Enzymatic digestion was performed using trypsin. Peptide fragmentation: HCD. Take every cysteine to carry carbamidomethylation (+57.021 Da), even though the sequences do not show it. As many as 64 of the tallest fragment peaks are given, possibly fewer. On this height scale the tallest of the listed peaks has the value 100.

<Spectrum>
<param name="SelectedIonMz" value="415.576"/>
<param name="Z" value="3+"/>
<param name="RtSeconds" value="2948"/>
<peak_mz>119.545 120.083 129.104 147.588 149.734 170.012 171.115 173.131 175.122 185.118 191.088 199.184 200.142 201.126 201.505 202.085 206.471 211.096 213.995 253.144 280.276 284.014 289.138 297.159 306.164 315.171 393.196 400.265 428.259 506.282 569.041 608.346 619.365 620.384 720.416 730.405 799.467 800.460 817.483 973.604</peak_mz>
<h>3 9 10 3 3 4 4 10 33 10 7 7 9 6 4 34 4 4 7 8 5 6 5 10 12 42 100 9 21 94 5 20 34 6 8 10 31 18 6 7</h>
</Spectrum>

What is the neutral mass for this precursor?
1243.706 Da, where the mass equals 3 times (m/z − 1.00728).

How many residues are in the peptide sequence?
11 residues.

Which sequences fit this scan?
LSNLPTLISMR (0.99)

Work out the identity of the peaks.
175.122 y1 +R, 306.164 y2 +M, 393.196 y3 +S, 506.282 y4 +I, 619.365 y5 +L, 720.416 y6 +T, 201.126 b2 +LS, 315.171 b3 +N, 428.259 b4 +L, 289.138 y2-NH3, 799.467 y7-H2O, 297.159 b3-H2O, 608.346 b6-H2O, 173.131 a2, 202.085 SN internal

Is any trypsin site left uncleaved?
None present.

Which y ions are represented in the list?
y1, y2, y3, y4, y5 and y6.

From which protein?
Dedicator of cytokinesis protein 8 (DOCK8, Q8NF50), residues 1083 to 1093.